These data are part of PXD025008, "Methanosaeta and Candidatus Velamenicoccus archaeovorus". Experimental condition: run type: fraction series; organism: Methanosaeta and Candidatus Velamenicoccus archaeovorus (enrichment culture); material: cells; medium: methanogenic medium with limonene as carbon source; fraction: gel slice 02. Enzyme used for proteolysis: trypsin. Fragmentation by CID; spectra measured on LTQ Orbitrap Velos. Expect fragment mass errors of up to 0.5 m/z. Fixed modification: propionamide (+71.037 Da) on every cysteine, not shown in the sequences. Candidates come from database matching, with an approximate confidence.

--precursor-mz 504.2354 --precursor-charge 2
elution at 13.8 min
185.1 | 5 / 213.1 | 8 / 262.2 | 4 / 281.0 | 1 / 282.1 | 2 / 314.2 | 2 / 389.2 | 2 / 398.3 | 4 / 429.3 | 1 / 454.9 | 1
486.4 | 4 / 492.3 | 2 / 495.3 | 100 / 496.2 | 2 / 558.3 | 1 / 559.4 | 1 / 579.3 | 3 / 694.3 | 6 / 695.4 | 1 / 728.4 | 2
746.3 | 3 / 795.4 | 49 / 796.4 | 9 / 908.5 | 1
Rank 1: VLTDSDDSR (0.99)
Precursor mass error: -0.5 ppm; Share of listed intensity explained: 93%; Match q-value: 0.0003; Stretches of unproven order: V1-L2, S8-R9
Ion assignments:
m/z 495.3: precursor-18^2
m/z 795.4: y7
m/z 796.4: y7 M+1
m/z 213.1: b2
m/z 694.3: y6
m/z 185.1: a2
m/z 398.3: y7^2
m/z 262.2: y2
m/z 579.3: y5
m/z 746.3: b7
m/z 389.2: y7-18^2
m/z 314.2: b3
m/z 492.3: y4
m/z 728.4: b7-18
m/z 429.3: b4
m/z 695.4: y6 M+1